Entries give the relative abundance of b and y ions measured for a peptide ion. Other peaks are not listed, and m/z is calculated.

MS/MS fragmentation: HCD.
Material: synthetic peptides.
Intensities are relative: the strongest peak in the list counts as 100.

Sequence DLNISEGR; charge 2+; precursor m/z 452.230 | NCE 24
175.119 [2] = y1
229.118 [37] = b2
232.140 [11] = y2
338.175 [6] = y6++
343.161 [38] = b3
361.183 [12] = y3
394.717 [2] = y7++
448.215 [100] = y4
456.245 [4] = b4
543.277 [2] = b5
561.299 [42] = y5
675.342 [95] = y6

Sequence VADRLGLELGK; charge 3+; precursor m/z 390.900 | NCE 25
147.113 [3] = y1
159.113 [1] = y3++
171.113 [3] = b2
204.134 [7] = y2
221.624 [1] = b4++
278.166 [1] = b5++
280.176 [1] = y5++
286.140 [1] = b3
306.677 [1] = b6++
317.218 [6] = y3
363.219 [1] = b7++
427.740 [1] = b8++
442.241 [1] = b4
443.279 [5] = y8++
446.261 [2] = y4
500.793 [29] = y9++
536.311 [100] = y10++
555.325 [1] = b5
559.345 [1] = y5
612.346 [2] = b6
616.366 [1] = y6
725.430 [1] = b7
729.451 [1] = y7
854.473 [2] = b8

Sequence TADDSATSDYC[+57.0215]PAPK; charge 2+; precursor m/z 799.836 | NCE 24
147.113 [2] = y1
173.092 [31] = b2
244.166 [40] = y2
288.119 [22] = b3
315.203 [4] = y3
403.146 [24] = b4
412.255 [43] = y4
490.178 [22] = b5
555.250 [2] = y10++
561.215 [16] = b6
572.286 [20] = y5
598.766 [2] = y11++
656.280 [1] = y12++
662.263 [12] = b7
713.793 [6] = y13++
735.349 [23] = y6
749.295 [5] = b8
749.312 [5] = y14++
850.376 [28] = y7
864.322 [5] = b9
937.408 [75] = y8
1027.385 [5] = b10
1038.456 [100] = y9
1109.493 [50] = y10
1187.416 [6] = b11
1196.525 [31] = y11
1311.552 [18] = y12
1355.506 [7] = b13
1426.579 [26] = y13
1497.616 [1] = y14

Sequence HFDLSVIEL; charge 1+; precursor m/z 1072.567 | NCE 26
285.135 [13] = b2
400.162 [24] = b3
513.246 [36] = b4
600.278 [25] = b5
699.346 [79] = b6
812.430 [100] = b7
941.473 [88] = b8

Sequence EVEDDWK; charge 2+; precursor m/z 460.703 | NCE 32
147.113 [34] = y1
229.118 [8] = b2
333.192 [100] = y2
346.648 [1] = y5++
358.161 [1] = b3
396.182 [1] = y6++
448.219 [28] = y3
563.246 [46] = y4
692.289 [70] = y5
791.357 [4] = y6

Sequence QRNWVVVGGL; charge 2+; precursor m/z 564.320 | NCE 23
132.102 [25] = y1
189.123 [27] = y2
246.145 [51] = y3
285.167 [2] = b2
342.682 [10] = b5++
345.213 [48] = y4
392.217 [28] = b6++
399.210 [1] = b3
441.751 [18] = b7++
444.282 [18] = y5
470.262 [15] = b8++
498.772 [16] = b9++
543.350 [2] = y6
585.289 [4] = b4
684.358 [38] = b5
783.426 [100] = b6
843.472 [1] = y8
882.494 [96] = b7
939.516 [25] = b8
996.537 [15] = b9

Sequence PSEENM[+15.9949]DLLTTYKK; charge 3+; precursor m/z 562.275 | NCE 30
147.113 [33] = y1
185.092 [17] = b2
275.208 [19] = y2
314.135 [6] = b3
320.687 [13] = y5++
377.229 [11] = y6++
438.271 [11] = y3
443.177 [15] = b4
539.319 [30] = y4
557.220 [25] = b5
621.824 [9] = y10++
640.366 [100] = y5
686.345 [11] = y11++
750.866 [11] = y12++
753.451 [95] = y6
794.382 [34] = y13++
819.283 [83] = b7
866.535 [15] = y7
932.367 [19] = b8
981.562 [15] = y8

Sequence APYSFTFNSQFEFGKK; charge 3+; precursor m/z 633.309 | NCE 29
147.113 [24] = y1
169.097 [61] = b2
275.208 [7] = y2
332.160 [13] = b3
332.229 [27] = y3
378.208 [10] = y6++
419.193 [11] = b4
442.237 [2] = y7++
479.298 [54] = y4
485.753 [20] = y8++
542.775 [14] = y9++
566.261 [9] = b5
608.340 [44] = y5
616.309 [21] = y10++
666.833 [37] = y11++
740.367 [45] = y12++
755.409 [100] = y6
783.883 [90] = y13++
814.377 [14] = b7
865.415 [97] = y14++
883.467 [29] = y7
913.941 [18] = y15++
928.420 [11] = b8
970.499 [46] = y8
1015.452 [5] = b9
1084.542 [36] = y9
1143.510 [3] = b10
1231.611 [23] = y10
1332.658 [15] = y11
1479.727 [3] = y12
1566.759 [2] = y13

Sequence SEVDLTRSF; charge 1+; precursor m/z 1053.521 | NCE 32
217.082 [14] = b2
431.177 [20] = b4
544.261 [10] = b5
623.351 [100] = y5
738.378 [7] = y6
801.410 [19] = b7
837.446 [29] = y7
888.442 [9] = b8

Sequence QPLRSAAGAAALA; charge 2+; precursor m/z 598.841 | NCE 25
203.139 [44] = y2
274.176 [8] = y3
426.738 [7] = b9++
462.257 [48] = b10++
497.775 [100] = b11++
554.317 [25] = b12++
724.410 [5] = b7
852.469 [8] = b9
923.506 [11] = b10
994.543 [61] = b11